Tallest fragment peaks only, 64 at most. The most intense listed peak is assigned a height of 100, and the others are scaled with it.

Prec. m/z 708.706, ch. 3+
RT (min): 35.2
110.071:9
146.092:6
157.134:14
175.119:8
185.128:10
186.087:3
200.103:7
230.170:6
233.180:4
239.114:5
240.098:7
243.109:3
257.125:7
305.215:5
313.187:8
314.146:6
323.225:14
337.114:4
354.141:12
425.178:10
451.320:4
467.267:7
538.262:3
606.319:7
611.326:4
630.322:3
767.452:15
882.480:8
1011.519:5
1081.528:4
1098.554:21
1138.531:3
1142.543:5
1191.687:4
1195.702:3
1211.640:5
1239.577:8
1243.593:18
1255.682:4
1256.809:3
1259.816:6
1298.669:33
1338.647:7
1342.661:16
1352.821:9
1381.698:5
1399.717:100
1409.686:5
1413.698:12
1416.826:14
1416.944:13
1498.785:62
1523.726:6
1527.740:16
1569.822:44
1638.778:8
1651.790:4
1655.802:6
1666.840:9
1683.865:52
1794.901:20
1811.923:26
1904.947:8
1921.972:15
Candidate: LAQQNAVTSLSEDC(cam)K(tmtpro)R
Conf.: 99%
PTMs: carbamidomethylation on C14 and a TMTpro tag on K15
Formula: C81[13C]7H151N25[15N]2O31S
Calculated mass: 2123.0966 Da
Cleavages seen: 13 of 15
From protein: Protein-tyrosine kinase 2-beta (Ptk2b, P70600)
Species: Rattus norvegicus
Peak annotations: 157.13 is a(2), 175.12 is y(1), 185.13 is b(2), 186.09 is internal-NA, 200.10 is internal-AQ, 243.11 is internal-QN, 257.13 is internal-QQ, 305.22 is tag ion, 313.19 is b(3), 314.15 is internal-QNA, 538.26 is b(5)-NH3, 606.32 is y(7)²⁺, 767.45 is y(3), 882.48 is y(4), 1011.52 is y(5), 1081.53 is y(6)-NH3, 1098.55 is y(6), 1211.64 is y(7), 1298.67 is y(8), 1381.70 is y(9)-H2O, 1399.72 is y(9), 1498.79 is y(10), 1569.82 is y(11), 1666.84 is y(12)-NH3, 1683.87 is y(12), 1794.90 is y(13)-NH3, 1811.92 is y(13), 1921.97 is y(14)-H2O

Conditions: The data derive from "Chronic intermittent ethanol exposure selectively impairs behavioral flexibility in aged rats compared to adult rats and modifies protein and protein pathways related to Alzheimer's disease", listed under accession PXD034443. Origin (species): Rattus norvegicus. Digestion protease: trypsin. MS used: Q Exactive HF.